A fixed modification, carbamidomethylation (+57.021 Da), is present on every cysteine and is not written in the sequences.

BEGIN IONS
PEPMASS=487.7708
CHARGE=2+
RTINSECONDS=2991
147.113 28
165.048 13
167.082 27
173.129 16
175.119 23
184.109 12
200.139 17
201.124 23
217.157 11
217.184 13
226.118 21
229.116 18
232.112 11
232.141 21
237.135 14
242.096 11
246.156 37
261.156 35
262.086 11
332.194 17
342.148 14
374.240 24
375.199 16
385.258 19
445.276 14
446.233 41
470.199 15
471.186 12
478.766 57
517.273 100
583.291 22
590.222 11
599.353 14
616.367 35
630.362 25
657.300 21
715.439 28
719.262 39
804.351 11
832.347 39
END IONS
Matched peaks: 147.113 is y(1) +K | 261.156 is y(2) +N | 374.240 is y(3) +L | 616.367 is y(5) +EI | 715.439 is y(6) +V | 242.096 is b(2)-H2O | 342.148 is b(3)-NH3 | 583.291 is b(5)-H2O | 232.112 is a(2) | 478.766 is precursor-H2O++
Putative peptide: QMVEILNK
Match probability: 0.99
Molecular formula: C42H75N11O13S | Precursor mass error: +0.4 ppm | Share of listed intensity explained: 28% | Bonds covered: 5 of 7 | Protein match: Glutaredoxin-3 (GLRX3, Q58DA7) | Precursor neutral mass: 973.527 Da | Residues whose order the peaks leave open: Q1-M2, E4-I5
Probably mixed in: SSHYDELLAAEAR/3 at m/z 487.90, with 175.119 is y(1) | 246.156 is y(2) | 375.199 is y(3) | 446.233 is y(4) | 517.273 is y(5) | 590.222 is b(5) | 630.362 is y(6) | 719.262 is b(6) | 832.347 is b(7)

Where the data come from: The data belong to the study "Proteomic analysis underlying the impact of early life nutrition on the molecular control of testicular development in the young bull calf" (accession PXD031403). The material is from Bos taurus. Sample details: material: testes parenchyma. Cleavage enzyme: trypsin. MS2 spectra: HCD, acquired on Q Exactive.